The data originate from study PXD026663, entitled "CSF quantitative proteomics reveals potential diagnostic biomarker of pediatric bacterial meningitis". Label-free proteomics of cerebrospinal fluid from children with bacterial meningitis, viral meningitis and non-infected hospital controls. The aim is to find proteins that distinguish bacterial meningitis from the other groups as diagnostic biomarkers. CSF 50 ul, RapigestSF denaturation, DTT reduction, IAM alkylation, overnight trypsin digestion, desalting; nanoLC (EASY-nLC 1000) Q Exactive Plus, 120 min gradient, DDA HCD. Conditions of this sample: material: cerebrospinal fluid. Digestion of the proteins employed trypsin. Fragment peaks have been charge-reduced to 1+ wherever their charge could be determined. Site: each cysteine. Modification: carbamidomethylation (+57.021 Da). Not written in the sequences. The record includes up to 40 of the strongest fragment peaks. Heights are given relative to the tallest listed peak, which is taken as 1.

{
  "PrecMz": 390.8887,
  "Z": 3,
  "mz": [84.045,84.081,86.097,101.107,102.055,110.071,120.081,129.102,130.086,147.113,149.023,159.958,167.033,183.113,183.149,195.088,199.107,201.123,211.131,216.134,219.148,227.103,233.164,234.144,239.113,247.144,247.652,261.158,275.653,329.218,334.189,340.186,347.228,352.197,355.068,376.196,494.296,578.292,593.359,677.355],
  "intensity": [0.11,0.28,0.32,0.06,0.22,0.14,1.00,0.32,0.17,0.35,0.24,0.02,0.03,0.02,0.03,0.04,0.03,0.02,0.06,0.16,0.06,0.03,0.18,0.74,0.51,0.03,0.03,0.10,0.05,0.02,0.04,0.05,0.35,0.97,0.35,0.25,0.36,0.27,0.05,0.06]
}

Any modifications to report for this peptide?
None to report.

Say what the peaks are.
E-H2O immonium 84.045; K-NH3 immonium 84.081; L/I immonium 86.097; K immonium 101.107; E immonium 102.055; H immonium 110.071; F immonium 120.081; y1-H2O 129.102; y1-NH3 130.086; y1 147.113; internal LS-H2O 183.113; internal PE-CO 199.107; internal LS 201.123; y2-H2O 216.134; internal VF-CO 219.148; internal PE 227.103; internal FL-CO 233.164; y2 234.144; b2 239.113; internal VF 247.144; y4++ 247.652; internal FL 261.158; y3-H2O 329.218; b3-H2O 334.189; internal LPE 340.186; y3 347.228; b3 352.197; y4 494.296; b5 578.292; y5 593.359; b6 677.355

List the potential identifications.
THLPEVFLSK (prob. 99%)

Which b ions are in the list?
b2, b3, b5 and b6.